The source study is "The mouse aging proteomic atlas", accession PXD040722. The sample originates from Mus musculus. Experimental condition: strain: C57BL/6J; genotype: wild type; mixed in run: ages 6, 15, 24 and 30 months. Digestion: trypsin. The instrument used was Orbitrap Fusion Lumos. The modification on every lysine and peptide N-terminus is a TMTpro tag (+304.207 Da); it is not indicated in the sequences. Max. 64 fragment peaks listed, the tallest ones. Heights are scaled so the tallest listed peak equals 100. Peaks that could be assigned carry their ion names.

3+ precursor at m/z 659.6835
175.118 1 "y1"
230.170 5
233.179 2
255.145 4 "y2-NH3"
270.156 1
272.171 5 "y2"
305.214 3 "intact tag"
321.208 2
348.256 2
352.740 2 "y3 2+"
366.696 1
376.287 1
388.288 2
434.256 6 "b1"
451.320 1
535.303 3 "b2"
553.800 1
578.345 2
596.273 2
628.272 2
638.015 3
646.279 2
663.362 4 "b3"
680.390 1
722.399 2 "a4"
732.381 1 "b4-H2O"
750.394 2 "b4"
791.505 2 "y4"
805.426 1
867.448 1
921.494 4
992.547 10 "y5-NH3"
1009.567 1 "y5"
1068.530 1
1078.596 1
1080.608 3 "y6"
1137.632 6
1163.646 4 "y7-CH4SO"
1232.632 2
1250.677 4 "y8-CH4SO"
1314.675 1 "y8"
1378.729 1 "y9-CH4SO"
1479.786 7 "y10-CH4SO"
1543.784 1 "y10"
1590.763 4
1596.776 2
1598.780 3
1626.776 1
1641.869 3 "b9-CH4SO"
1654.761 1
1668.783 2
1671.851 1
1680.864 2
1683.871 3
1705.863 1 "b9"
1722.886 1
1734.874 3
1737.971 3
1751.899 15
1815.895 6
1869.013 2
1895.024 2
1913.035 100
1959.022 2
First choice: ETQSM(+15.99)AW(+31.99)SKPR
Probability: 90%
Mods: oxidation on M5 and dioxidation on W7
Error: +0.2 ppm
Bonds covered: 10 of 10
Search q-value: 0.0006
Organism: Mus musculus